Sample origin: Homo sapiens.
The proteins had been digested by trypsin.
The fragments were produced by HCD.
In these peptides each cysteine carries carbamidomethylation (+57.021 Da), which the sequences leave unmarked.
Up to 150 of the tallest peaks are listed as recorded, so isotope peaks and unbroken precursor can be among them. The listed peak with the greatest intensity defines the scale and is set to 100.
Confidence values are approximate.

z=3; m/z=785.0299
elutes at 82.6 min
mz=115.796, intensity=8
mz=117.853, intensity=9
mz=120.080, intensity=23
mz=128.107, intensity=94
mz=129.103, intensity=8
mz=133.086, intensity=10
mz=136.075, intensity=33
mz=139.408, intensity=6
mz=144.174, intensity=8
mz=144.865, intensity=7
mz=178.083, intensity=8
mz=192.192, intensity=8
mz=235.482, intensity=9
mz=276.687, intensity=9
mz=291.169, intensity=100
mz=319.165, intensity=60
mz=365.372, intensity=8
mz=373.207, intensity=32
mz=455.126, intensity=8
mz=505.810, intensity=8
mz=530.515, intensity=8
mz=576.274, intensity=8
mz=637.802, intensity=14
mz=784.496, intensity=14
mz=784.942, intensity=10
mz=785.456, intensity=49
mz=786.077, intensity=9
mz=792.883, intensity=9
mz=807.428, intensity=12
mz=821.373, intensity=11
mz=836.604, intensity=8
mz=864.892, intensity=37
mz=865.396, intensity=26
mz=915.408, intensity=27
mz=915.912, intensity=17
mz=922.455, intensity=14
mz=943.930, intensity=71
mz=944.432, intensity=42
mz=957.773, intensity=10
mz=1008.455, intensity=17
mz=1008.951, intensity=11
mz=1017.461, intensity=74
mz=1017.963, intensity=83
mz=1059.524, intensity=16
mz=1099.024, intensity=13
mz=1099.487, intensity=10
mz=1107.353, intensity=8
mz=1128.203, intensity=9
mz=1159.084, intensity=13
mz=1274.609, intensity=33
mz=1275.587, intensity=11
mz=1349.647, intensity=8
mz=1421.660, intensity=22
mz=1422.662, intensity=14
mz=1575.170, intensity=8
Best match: [Carbamyl]-LYFGTSGYFSQHDLFSSPEK
Certainty: 99%
Formula: C109H149N25O34 | Monoisotopic mass: 2352.0699 Da | Cleavages seen: 12 of 19 | Protein's organism: Homo sapiens | Observed mass: 2352.068 Da | Order taken from the database: L1-Y2, S10-Q11, L14-S17, P18-K20
Fragment matches:
y3 373.207
y7 807.428
y8 922.455
y9 1059.524
y11 1274.609
y11 2+ 637.802
y12 1421.660
y13 2+ 792.883
y14 2+ 821.373
y15 2+ 864.892
y16 2+ 915.408
y17 2+ 943.930
y18 2+ 1017.461
y18-H2O 2+ 1008.455
a1 129.103
imm(F) 120.080
imm(Y) 136.075
y15 2+ isotope 865.396
y16 2+ isotope 915.912
y17 2+ isotope 944.432
y18-H2O 2+ isotope 1008.951
y18 2+ isotope 1017.963
y12 isotope 1422.662